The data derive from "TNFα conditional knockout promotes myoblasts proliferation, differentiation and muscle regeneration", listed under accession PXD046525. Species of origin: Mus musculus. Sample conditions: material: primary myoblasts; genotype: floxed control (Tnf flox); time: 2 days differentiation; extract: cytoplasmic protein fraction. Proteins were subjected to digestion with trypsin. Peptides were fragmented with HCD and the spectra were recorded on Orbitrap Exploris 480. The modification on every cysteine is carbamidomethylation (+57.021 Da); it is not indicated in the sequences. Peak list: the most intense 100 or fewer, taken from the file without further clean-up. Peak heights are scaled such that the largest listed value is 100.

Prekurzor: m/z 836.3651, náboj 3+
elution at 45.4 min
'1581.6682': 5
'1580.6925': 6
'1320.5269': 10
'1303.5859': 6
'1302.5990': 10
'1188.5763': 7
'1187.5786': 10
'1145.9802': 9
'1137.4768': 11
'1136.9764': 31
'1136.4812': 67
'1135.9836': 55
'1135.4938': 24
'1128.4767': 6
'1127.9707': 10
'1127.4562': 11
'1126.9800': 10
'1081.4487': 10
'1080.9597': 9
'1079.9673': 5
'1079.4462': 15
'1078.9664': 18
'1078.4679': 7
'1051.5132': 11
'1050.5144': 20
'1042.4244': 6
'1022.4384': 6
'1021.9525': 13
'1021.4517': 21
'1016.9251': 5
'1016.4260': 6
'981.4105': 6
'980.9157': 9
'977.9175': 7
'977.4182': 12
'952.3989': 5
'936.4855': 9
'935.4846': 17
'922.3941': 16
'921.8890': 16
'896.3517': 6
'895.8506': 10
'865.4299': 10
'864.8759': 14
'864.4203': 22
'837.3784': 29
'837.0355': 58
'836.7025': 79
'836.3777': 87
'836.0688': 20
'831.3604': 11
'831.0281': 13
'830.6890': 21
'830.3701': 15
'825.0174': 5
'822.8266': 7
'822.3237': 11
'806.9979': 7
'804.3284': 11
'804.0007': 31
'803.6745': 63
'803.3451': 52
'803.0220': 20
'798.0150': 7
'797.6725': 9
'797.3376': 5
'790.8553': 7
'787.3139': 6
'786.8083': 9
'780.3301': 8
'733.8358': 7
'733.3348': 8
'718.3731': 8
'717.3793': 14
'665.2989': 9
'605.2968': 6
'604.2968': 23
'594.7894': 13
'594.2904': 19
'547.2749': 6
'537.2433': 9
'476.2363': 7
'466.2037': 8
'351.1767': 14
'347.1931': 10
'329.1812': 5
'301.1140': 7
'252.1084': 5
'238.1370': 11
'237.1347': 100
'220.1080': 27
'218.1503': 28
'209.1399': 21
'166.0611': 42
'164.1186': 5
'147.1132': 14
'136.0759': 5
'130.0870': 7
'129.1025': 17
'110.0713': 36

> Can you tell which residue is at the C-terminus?
That is lysine (K).

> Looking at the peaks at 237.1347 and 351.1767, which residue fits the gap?
The match is asparagine (N): gap 114.0420, residue mass 114.0429.

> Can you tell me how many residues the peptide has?
Length: 22 residues.

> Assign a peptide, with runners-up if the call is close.
1) VHNDAQN[Deamidated]FDYDHDAFLGAEEAK	fairly high

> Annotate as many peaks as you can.
immonium H (110.0713) | y1-H2O+ (129.1025) | y1-NH3+ (130.0870) | immonium Y (136.0759) | y1+ (147.1132) | a2+ (209.1399) | y2+ (218.1503) | b2+ (237.1347) | b2+ iso1 (238.1370) | internal HN (252.1084) | internal NDA (301.1140) | y3-H2O+ (329.1812) | y3+ (347.1931) | b3+ (351.1767) | b4+ (466.2037) | y4+ (476.2363) | b5+ (537.2433) | y5+ (547.2749) | y11++ (594.2904) | y11++ iso1 (594.7894) | y6+ (604.2968) | y6+ iso1 (605.2968) | b6+ (665.2989) | y7+ (717.3793) | y13++ (733.3348) | y13++ iso1 (733.8358) | b7+ (780.3301) | b13++ (786.8083) | b13++ iso1 (787.3139) | y14++ (790.8553) | y21+++ (803.3451) | y21+++ iso1 (803.6745) | b14++ (822.3237) | b14++ iso1 (822.8266) | p-H2O+++ (830.3701) | p-NH3+++ (830.6890) | p-NH3+++ iso1 (831.0281) | p-NH3+++ iso2 (831.3604) | b15++ (895.8506) | b15++ iso1 (896.3517) | y16++ (921.8890) | y16++ iso1 (922.3941) | y9+ (935.4846) | y9+ iso1 (936.4855) | b16++ (952.3989) | y17-NH3++ (977.4182) | y17-NH3++ iso1 (977.9175) | b17++ (980.9157) | b17++ iso1 (981.4105) | b18++ (1016.4260) | b18++ iso1 (1016.9251) | y18++ (1021.4517) | y18++ iso1 (1021.9525) | b9+ (1042.4244) | y10+ (1050.5144) | y10+ iso1 (1051.5132) | y19++ (1078.9664) | b19++ (1080.9597) | y20-H2O++ (1126.9800) | y20-NH3++ (1127.4562) | y20++ (1135.9836) | y20++ iso1 (1136.4812) | y20++ iso2 (1136.9764) | y20++ iso3 (1137.4768) | y11+ (1187.5786) | y11+ iso1 (1188.5763) | y12+ (1302.5990) | b11+ (1320.5269) | y14+ (1580.6925)